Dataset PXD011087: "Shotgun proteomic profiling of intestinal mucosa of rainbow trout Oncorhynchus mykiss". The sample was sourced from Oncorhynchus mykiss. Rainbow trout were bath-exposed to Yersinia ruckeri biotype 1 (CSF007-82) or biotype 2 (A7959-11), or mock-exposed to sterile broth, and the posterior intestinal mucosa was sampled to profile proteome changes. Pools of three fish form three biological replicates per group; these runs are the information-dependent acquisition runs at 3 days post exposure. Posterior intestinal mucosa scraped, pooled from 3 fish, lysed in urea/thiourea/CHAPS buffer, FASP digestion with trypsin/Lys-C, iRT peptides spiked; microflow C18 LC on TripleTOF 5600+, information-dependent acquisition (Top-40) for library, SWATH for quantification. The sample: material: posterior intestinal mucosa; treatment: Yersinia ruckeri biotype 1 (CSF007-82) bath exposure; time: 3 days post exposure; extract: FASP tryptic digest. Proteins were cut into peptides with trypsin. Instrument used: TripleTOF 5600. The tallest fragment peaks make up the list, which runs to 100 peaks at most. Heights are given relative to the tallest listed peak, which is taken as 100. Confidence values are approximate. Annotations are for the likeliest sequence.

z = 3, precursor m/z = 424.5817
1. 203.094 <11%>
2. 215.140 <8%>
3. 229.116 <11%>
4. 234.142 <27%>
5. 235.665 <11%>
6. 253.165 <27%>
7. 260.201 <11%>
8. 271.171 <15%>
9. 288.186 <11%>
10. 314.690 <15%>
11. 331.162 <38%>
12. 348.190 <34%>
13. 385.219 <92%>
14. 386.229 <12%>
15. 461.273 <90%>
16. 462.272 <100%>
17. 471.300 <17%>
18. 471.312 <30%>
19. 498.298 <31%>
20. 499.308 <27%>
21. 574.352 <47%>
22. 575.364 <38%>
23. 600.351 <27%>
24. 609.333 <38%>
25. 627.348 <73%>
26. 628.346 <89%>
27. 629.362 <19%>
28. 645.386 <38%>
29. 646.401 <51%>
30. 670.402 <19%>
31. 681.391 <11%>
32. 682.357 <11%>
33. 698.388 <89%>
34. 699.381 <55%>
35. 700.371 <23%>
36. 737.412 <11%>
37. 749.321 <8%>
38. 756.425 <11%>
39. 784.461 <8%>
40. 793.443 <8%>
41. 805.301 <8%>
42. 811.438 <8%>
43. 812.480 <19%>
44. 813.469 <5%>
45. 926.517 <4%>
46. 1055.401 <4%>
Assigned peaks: 234.142 is y2 +SK; 348.190 is y3 +N; 461.273 is y4 +L; 574.352 is y5 +L; 645.386 is y6 +A; 385.219 is b3 +LRD; 498.298 is b4 +L; 627.348 is b5 +E; 698.388 is b6 +A; 331.162 is y3-NH3; 314.690 is y6-NH3^2+; 756.425 is y7-H2O; 253.165 is b2-NH3; 609.333 is b5-H2O; 793.443 is b7-H2O
Candidate: LRDLEALLNSK
Conf.: 0.99
Calculated monoisotopic mass: 1270.7245 Da; Mass error: -1.0 ppm; Neutral mass: 1270.723 Da; Residues whose order the peaks leave open: L1-D3, S10-K11